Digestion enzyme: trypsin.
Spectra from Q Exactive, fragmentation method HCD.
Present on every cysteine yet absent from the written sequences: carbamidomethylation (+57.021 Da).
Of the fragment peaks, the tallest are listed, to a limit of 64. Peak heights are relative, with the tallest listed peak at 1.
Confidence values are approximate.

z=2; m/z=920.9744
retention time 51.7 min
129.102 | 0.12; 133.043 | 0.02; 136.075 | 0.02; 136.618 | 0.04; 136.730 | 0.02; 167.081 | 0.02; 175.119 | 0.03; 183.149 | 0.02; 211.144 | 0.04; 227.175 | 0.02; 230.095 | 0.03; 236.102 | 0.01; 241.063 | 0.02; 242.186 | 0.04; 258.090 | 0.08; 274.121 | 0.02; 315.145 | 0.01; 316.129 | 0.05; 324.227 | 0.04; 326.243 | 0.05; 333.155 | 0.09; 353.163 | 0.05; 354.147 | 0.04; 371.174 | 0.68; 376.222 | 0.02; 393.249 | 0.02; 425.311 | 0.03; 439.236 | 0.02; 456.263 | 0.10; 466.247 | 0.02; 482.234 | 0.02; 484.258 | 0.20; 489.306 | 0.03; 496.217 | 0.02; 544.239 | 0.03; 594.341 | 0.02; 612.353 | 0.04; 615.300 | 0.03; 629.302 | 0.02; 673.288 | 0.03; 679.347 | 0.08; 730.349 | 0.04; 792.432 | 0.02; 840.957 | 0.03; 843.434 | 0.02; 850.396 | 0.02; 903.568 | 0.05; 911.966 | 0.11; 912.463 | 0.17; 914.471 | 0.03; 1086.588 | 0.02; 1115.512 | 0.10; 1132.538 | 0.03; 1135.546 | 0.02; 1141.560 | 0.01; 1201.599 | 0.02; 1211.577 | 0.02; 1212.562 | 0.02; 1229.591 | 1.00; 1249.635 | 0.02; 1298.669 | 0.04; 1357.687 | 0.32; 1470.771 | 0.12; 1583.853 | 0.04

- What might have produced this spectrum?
  CPLLKPW[+31.9898]ALTFSYGR, 90%

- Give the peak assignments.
  1229.591 = y10 | 371.174 = b3 | 1357.687 = y11 | 484.258 = b4 | 912.463 = prec-NH3²⁺ | 1470.771 = y12 | 911.966 = prec-H2O²⁺ | 1115.512 = y9-NH3 | 456.263 = a4 | 679.347 = y11²⁺ | 258.090 = b2 | 353.163 = b3-H2O | 316.129 = int(PW[+31.9898]) | 324.227 = int(PLL) | 1583.853 = y13 | 211.144 = int(PL) | 612.353 = b5 | 242.186 = int(LK) | 730.349 = y6 | 840.957 = y14²⁺ | 615.300 = y10²⁺ | 914.471 = y8 | 1132.538 = y9 | 230.095 = a2 | 175.119 = y1 | 136.075 = imm. Y | 133.043 = a1 | 227.175 = int(LL) | 843.434 = y7 | 1212.562 = y10-NH3 | 183.149 = int(PL-CO) | 466.247 = b4-H2O | 482.234 = y4 | 1211.577 = y10-H2O | 629.302 = y5 | 792.432 = y13²⁺ | 594.341 = b5-H2O